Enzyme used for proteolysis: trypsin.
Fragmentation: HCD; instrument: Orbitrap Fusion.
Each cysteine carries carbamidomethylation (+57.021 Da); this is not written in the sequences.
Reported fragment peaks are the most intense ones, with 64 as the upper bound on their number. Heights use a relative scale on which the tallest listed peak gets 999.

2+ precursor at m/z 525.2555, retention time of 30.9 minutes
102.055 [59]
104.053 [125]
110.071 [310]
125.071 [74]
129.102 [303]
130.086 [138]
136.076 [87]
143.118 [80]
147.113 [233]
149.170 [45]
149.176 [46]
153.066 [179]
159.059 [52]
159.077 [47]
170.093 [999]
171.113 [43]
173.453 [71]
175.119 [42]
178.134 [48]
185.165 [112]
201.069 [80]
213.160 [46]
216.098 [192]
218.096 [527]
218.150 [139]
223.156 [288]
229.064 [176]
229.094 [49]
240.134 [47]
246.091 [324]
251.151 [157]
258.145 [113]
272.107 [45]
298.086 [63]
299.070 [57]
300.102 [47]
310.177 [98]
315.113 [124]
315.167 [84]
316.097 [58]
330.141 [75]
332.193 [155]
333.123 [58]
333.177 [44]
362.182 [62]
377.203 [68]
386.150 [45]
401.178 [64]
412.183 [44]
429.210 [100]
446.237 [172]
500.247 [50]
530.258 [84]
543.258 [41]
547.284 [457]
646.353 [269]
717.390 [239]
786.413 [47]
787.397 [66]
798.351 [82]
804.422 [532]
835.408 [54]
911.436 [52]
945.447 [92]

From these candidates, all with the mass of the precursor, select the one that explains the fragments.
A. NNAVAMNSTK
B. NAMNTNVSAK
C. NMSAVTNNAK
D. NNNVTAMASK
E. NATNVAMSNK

Which one? C, NMSAVTNNAK. Per candidate, the matched b and y ions number 2 for A, 3 for B, 10 for C, 3 for D and 3 for E.

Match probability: 0.99
Peak labels: y1+ (147.113) | y2+ (218.150) | y3+ (332.193) | y4+ (446.237) | y5+ (547.284) | y6+ (646.353) | y7+ (717.390) | y8+ (804.422) | b2+ (246.091) | b3+ (333.123) | y1-H2O+ (129.102) | y1-NH3+ (130.086) | y3-NH3+ (315.167) | y4-NH3+ (429.210) | y5-NH3+ (530.258) | y8-H2O+ (786.413) | y8-NH3+ (787.397) | b2-NH3+ (229.064) | b3-H2O+ (315.113) | b3-NH3+ (316.097) | b4-H2O+ (386.150) | a2+ (218.096) | internal AV-CO (143.118) | internal SA (159.077) | internal AV (171.113) | internal TN (216.098) | internal NN (229.094) | internal SAV-H2O (240.134) | internal SAV (258.145) | internal TNN (330.141) | internal TNNA (401.178) | imm(M) (104.053)